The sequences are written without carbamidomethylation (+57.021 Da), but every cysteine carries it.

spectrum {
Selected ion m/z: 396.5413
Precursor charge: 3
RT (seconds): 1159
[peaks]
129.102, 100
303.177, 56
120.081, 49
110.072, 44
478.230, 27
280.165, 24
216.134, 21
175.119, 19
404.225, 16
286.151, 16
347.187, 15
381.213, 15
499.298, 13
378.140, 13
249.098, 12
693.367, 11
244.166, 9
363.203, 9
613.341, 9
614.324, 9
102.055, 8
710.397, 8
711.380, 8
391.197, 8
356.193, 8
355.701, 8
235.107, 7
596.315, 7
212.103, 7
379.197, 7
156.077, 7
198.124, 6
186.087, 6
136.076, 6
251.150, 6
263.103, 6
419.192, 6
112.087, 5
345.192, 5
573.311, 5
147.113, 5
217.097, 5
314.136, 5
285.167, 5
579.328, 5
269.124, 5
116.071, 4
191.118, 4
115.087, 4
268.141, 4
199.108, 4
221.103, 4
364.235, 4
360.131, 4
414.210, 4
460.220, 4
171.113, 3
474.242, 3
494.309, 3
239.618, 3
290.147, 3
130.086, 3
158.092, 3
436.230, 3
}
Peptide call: SKFDPNLT(-h2o)QR
Estimated confidence: 30%
Competing matches: anything else, probability 70%
Ions assigned:
175.119	y1
303.177	y2
499.298	y4
613.341	y5
710.397	y6
355.701	y6++
216.134	b2
363.203	b3
478.230	b4
239.618	b4++
158.092	y1-NH3
285.167	y2-H2O
286.151	y2-NH3
596.315	y5-NH3
693.367	y6-NH3
347.187	y6-NH3++
198.124	b2-H2O
199.108	b2-NH3
345.192	b3-H2O
460.220	b4-H2O
212.103	internal PN
235.107	internal FD-CO
263.103	internal FD
391.197	internal KFD
112.087	Imm-R-NH3
120.081	Imm-F

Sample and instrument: Enzymatic digestion was performed using trypsin. Instrument = Q Exactive HF-X.